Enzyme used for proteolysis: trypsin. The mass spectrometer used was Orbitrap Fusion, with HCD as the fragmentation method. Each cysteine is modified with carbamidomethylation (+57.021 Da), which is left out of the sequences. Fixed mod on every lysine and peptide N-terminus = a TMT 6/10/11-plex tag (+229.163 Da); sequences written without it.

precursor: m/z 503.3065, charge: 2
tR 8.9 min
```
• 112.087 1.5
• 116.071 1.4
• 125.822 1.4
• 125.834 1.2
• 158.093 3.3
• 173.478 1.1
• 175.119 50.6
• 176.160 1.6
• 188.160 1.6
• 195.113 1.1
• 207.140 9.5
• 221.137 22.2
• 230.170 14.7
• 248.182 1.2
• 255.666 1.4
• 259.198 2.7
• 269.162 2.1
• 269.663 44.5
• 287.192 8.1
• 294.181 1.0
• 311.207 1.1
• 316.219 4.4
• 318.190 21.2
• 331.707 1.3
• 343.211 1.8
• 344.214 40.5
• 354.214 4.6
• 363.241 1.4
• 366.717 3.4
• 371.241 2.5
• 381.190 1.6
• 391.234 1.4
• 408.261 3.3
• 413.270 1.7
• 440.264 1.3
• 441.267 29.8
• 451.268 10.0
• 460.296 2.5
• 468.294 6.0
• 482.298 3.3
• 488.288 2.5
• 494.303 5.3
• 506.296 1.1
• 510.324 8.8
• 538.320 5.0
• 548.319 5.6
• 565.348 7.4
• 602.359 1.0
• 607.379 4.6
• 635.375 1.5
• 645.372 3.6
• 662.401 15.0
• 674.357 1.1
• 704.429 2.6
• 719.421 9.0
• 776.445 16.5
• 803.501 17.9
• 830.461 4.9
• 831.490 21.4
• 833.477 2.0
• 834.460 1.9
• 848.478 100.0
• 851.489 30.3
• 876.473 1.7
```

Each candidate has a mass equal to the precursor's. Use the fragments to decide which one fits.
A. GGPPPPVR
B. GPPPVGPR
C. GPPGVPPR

Candidate A: GGPPPPVR.

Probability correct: 0.99
Annotation:
| m/z | ion |
|---|---|
| 175.119 | y1 |
| 371.241 | y3 |
| 468.294 | y4 |
| 565.348 | y5 |
| 662.401 | y6 |
| 331.707 | y6^2 |
| 719.421 | y7 |
| 287.192 | b1 |
| 344.214 | b2 |
| 441.267 | b3 |
| 538.320 | b4 |
| 635.375 | b5 |
| 831.490 | b7 |
| 158.093 | y1-17 |
| 354.214 | y3-17 |
| 451.268 | y4-17 |
| 548.319 | y5-17 |
| 645.372 | y6-17 |
| 259.198 | a1 |
| 316.219 | a2 |
| 413.270 | a3 |
| 510.324 | a4 |
| 607.379 | a5 |
| 803.501 | a7 |
| 494.303 | prec-18^2 |
| 195.113 | PP internal |
| 294.181 | PPV internal |
| 391.234 | PPPV internal |
| 488.288 | PPPPV internal |
| 112.087 | immonium R-17 |
| 230.170 | whole tag |